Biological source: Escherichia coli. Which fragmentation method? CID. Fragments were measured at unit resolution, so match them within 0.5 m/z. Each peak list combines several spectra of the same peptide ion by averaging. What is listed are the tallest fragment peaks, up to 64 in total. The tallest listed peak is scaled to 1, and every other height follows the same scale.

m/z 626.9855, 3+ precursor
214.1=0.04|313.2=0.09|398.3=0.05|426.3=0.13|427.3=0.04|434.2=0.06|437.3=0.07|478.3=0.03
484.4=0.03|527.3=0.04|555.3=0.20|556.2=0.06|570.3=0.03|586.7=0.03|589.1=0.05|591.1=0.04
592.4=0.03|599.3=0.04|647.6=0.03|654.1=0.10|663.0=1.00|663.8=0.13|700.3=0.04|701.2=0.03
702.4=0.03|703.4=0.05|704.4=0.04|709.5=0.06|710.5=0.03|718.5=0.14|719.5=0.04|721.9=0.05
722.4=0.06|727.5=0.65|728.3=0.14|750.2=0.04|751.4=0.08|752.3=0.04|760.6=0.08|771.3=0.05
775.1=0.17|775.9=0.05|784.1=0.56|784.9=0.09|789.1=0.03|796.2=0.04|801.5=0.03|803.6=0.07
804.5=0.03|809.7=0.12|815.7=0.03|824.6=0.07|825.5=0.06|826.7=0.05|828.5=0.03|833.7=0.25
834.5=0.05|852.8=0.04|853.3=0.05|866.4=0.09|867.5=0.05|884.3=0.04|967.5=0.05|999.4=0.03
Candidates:
1) GGVVIEPM[Oxidation]LTDQWYVR	99%
Formula: C85H131N21O25S | Intensity explained: 64% | Cleavages seen: 8 of 15 | Residues the ladder does not order: G1-V3, P7-L9, Q12-W13, Y14-R16
Marked peaks:
m/z 214.1: b3
m/z 313.2: b4
m/z 426.3: b5
m/z 427.3: b5 M+1
m/z 437.3: y3
m/z 555.3: b6
m/z 556.2: b6 M+1
m/z 654.1: y10-18^2
m/z 663.0: y10^2
m/z 718.5: y11-18^2
m/z 721.9: b13^2
m/z 727.5: y11^2
m/z 751.4: y5
m/z 752.3: y5 M+1
m/z 775.1: y12-18^2
m/z 784.1: y12^2
m/z 833.7: y13^2
m/z 866.4: y6
m/z 867.5: y6 M+1
m/z 967.5: y7